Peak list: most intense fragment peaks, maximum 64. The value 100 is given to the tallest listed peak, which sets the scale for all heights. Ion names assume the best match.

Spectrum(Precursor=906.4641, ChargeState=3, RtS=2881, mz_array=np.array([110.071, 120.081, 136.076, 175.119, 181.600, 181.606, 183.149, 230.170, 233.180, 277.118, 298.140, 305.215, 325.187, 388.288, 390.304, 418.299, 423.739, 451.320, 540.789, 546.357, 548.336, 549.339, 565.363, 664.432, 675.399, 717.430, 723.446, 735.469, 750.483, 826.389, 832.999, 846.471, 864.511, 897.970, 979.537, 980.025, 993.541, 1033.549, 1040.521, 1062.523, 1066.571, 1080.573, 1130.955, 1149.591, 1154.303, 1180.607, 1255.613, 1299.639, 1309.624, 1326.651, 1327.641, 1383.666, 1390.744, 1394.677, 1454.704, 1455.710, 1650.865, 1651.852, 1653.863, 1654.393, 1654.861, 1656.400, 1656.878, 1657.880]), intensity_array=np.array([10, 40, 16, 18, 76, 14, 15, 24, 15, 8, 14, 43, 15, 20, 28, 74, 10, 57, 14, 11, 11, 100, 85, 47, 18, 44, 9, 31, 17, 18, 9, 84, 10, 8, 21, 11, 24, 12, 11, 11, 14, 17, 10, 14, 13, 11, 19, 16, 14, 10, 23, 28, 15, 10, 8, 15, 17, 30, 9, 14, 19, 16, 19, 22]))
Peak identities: [(120.081, "imm(F)"), (277.118, "internal-EF"), (298.140, "internal-PAE"), (305.215, "intact tag"), (325.187, "internal-PLN"), (390.304, "a1"), (418.299, "b1"), (451.320, "y1"), (548.336, "y2-NH3"), (549.339, "b2"), (565.363, "y2"), (664.432, "y3"), (717.430, "b4"), (735.469, "y4"), (846.471, "b5"), (864.511, "y5"), (979.537, "y6"), (993.541, "b6"), (1066.571, "y7"), (1080.573, "b7"), (1149.591, "b8-H2O"), (1180.607, "y8"), (1299.639, "a9"), (1309.624, "b9-H2O"), (1327.641, "b9"), (1390.744, "y10")]
Call: [TMTpro]-IMPAEFSSC[Carbamidomethyl]PLNSDEAVNK[TMTpro]
Match probability: 0.99
Next best: none close
Molecular formula: C105[13C]14H191N25[15N]4O38S2
Calculated mass: 2716.3697 Da
Share of listed intensity explained: 58%
Cleavages seen: 15 of 18
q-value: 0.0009
Neutral mass: 2716.370 Da
Termini: one end was not made by the enzyme

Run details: The analysed material came from Mus musculus. Recorded for this sample: multiplex: pooled TMTpro-16plex channels of mixed experimental conditions. Digestion was done with trypsin. Instrument used: Orbitrap Eclipse. Fragmentation used: HCD.